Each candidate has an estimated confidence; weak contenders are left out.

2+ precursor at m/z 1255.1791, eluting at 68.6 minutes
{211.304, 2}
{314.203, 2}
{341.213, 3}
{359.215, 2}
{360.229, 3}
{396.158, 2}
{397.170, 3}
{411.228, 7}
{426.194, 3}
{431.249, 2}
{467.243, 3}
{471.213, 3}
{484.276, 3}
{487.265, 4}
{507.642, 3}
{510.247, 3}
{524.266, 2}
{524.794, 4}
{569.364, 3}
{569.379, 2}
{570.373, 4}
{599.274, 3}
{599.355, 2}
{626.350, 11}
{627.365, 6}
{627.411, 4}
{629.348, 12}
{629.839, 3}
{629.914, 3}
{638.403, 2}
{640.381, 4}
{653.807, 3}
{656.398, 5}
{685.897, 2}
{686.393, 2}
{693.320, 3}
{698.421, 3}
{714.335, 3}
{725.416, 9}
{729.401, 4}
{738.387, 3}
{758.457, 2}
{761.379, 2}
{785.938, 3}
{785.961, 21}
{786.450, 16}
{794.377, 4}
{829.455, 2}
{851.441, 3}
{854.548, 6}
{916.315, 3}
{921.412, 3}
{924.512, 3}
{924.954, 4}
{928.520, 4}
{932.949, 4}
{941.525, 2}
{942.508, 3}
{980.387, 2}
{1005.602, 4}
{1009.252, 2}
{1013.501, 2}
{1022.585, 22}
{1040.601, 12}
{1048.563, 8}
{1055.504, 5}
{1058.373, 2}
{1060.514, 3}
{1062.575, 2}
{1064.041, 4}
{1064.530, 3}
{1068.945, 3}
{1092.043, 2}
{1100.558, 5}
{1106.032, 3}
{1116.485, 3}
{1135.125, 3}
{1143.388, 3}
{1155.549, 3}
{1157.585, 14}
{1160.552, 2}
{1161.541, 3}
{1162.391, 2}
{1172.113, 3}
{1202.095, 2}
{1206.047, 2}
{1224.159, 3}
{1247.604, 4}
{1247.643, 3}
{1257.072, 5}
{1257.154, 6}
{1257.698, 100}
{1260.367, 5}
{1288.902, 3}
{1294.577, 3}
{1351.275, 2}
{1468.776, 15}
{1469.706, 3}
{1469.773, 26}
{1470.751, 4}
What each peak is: none
Possible peptides: unassigned
Measured neutral mass: 2508.344 Da

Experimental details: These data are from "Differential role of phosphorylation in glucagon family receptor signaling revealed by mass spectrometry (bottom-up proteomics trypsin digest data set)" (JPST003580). Source organism: Homo sapiens. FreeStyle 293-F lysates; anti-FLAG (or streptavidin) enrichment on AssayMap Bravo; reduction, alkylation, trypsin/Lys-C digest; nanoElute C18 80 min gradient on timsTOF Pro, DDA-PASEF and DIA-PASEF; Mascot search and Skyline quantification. Conditions of this sample: strain: FreeStyle 293-F; material: cells; treatment: vehicle (DMSO); time: 10 min. The peptides result from digestion with trypsin.